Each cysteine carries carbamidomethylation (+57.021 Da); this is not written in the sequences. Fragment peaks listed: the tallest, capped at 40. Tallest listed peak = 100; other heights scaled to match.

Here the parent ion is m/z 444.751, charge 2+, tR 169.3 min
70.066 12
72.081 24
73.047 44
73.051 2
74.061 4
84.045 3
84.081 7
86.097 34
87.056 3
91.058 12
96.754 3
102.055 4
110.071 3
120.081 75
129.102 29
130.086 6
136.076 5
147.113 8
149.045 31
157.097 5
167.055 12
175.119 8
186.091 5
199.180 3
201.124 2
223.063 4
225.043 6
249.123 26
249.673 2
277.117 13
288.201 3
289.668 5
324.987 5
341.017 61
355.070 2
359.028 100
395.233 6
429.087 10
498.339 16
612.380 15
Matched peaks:
Imm-P: 70.066
Imm-E-H2O: 84.045
Imm-L/I: 86.097
Imm-N: 87.056
Imm-E: 102.055
Imm-F: 120.081
y1: 175.119
a2: 249.123
y4 2+: 249.673
b2: 277.117
y2: 288.201
y4: 498.339
y5: 612.380
Peptide matches:
- FENPLLR | good
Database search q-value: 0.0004; Source protein: Peroxisomal bifunctional enzyme (TRIADDRAFT_63801, B3RQJ3); Position in protein: 517-523; Neutral mass: 887.487 Da; Order not shown by the fragments: F1-E2, P4-L5

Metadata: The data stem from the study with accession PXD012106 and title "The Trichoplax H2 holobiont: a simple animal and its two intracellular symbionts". In terms of species, the sample is from Trichoplax sp. H2. Sample conditions: material: whole animals. Protease used: trypsin. The mass spectrometer used was Q Exactive, with HCD as the fragmentation method.